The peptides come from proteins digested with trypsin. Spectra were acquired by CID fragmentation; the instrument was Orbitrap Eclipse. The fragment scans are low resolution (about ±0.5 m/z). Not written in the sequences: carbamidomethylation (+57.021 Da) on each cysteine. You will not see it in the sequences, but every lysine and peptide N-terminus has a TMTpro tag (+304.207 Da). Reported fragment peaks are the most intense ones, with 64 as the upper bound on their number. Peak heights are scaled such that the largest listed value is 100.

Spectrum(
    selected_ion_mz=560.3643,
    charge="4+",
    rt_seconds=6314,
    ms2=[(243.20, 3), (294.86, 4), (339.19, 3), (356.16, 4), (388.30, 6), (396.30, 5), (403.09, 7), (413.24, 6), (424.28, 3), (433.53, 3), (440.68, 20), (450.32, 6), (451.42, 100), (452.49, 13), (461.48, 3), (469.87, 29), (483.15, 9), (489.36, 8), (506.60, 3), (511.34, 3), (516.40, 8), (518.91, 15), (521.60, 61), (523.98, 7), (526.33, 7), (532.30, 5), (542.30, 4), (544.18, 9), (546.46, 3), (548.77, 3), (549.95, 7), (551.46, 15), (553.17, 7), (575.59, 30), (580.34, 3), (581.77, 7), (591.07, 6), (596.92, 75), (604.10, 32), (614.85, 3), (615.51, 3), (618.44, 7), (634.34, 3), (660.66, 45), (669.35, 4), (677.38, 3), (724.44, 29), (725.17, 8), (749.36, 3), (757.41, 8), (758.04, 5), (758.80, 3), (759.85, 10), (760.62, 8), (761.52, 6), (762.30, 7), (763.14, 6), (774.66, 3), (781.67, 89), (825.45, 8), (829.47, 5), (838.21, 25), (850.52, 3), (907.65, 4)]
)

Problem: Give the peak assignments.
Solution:
451.42 y1
781.67 b9++
660.66 b7++
604.10 b6++
575.59 b5++
724.44 b8++
838.21 b10++
518.91 b4++
452.49 y1 isotope
677.38 y3

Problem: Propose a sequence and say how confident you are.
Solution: KEGLLGLQNLLK
Match probability: 0.99
Could also be: -

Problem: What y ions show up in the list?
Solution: y1 and y3.

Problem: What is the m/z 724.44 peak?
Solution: m/z 724.44 corresponds to b8++, i.e. the first 8 residues (KEGLLGLQ), charge 2+.

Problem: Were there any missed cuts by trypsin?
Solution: 1 (after K1).